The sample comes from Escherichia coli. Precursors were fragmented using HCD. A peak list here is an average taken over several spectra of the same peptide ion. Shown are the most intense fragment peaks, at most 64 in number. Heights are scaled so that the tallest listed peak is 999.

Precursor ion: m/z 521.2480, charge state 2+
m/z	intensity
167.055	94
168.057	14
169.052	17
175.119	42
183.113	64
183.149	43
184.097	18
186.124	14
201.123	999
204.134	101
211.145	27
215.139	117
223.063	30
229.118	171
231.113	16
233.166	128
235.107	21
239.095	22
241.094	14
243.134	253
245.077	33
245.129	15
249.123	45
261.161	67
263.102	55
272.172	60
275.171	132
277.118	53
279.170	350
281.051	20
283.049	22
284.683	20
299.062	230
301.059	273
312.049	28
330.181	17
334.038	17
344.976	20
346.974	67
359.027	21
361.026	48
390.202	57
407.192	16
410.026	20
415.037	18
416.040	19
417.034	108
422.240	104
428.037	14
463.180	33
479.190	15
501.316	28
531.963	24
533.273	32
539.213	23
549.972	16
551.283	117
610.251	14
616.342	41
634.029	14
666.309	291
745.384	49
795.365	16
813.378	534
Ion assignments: 204.134 -> y2 +GK; 275.171 -> y3 +A; 422.240 -> y4 +F; 551.283 -> y5 +E; 666.309 -> y6 +D; 813.378 -> y7 +F; 407.192 -> y7++; 229.118 -> b2 +DL; 186.124 -> y2-H2O; 533.273 -> y5-H2O; 795.365 -> y7-H2O; 201.123 -> a2; 233.166 -> internal LF-CO; 235.107 -> internal FD-CO; 245.077 -> internal DE; 249.123 -> internal EF-CO; 261.161 -> internal LF; 263.102 -> internal FD; 277.118 -> internal EF; 463.180 -> internal DEFA; 539.213 -> internal FDEF
Likeliest peptide: DLFDEFAGK
Estimated probability: 99%
Other possibilities: none found
Modified residues: none; Calculated mass: 1040.4815 Da; Share of listed intensity explained: 55%; Cleavages seen: 6 of 8; Organism: Escherichia coli; Order taken from the database: D1-L2, G8-K9